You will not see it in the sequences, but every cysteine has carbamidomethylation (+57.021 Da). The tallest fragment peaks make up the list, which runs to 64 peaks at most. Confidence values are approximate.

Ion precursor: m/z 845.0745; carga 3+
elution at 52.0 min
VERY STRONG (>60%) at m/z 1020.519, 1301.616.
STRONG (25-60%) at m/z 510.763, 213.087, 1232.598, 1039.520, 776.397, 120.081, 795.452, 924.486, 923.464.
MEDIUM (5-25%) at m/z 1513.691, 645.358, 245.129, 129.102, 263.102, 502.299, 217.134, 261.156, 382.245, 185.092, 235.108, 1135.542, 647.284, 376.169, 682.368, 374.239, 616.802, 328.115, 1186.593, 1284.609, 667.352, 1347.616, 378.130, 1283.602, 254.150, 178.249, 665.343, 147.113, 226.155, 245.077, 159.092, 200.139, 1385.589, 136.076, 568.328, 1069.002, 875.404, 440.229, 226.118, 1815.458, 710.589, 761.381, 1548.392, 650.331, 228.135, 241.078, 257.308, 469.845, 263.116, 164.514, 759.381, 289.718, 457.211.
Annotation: 147.113 y1 | 261.156 y2 | 374.239 y3 | 502.299 y4 | 645.358 y5 | 776.397 y6 | 923.464 y7 | 1020.519 y8 | 510.763 y8²⁺ | 1135.542 y9 | 1232.598 y10 | 616.802 y10²⁺ | 1347.616 y11 | 226.155 b2 | 382.245 b4 | 568.328 b5 | 682.368 b6 | 795.452 b7 | 924.486 b8 | 1039.520 b9 | 1186.593 b10 | 1301.616 b11 | 1513.691 b13 | 129.102 y1-H2O | 665.343 b6-NH3 | 1283.602 b11-H2O | 185.092 DP-CO internal | 200.139 NL-CO internal | 213.087 DP internal | 217.134 PF-CO internal | 228.135 NL internal | 235.108 DF-CO internal | 245.077 ED internal | 245.129 PF internal | 254.150 PGV internal | 263.102 DF internal | 328.115 DPD internal | 376.169 PFM internal | 378.130 DFD internal | 440.229 PGVW internal | 457.211 PDPF internal | 647.284 PFME[Methyl]Q internal | 667.352 PGVWNL internal | 120.081 imm. F | 159.092 imm. W | 1284.609 b11-H2O M+1
Ranking:
1. KPGVWNLEDFDPDPFME[Methyl]QLNK	probable, 90%
Mods: methylation on E17; Elemental formula: C116H169N27O35S; Calculated mass: 2532.1995 Da; Intensity explained: 90%; Bonds covered: 18 of 20; Precursor neutral mass: 2532.202 Da; Order not fixed by the main ion series: K1-P2, G3-V4

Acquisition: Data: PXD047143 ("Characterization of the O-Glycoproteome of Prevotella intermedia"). Derived from Prevotella intermedia ATCC 25611 = DSM 20706. Proteins were proteolysed with trypsin. These spectra were measured on Orbitrap Fusion Lumos.